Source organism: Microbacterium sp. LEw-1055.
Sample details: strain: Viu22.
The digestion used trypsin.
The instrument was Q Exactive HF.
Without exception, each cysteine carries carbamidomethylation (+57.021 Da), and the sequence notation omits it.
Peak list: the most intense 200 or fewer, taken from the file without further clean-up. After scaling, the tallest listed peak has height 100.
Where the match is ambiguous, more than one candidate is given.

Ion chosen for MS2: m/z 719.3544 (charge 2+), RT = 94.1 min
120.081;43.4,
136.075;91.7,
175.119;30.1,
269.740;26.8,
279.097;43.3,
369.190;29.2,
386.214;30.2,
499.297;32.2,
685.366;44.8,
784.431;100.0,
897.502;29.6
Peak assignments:
- y1, 175.119
- y3, 386.214
- y4, 499.297
- y6, 685.366
- y7, 784.431
- b2, 279.097
- y3-NH3, 369.190
- F immonium, 120.081
- Y immonium, 136.075
Putative peptide: YDFDIVGELPNR - 0.99
Modified residues: none
Elemental formula: C65H96N16O21
Calculated monoisotopic mass: 1436.6936 Da
Precursor mass error: +0.5 ppm
Bonds covered: 6 of 11
Neutral mass: 1436.694 Da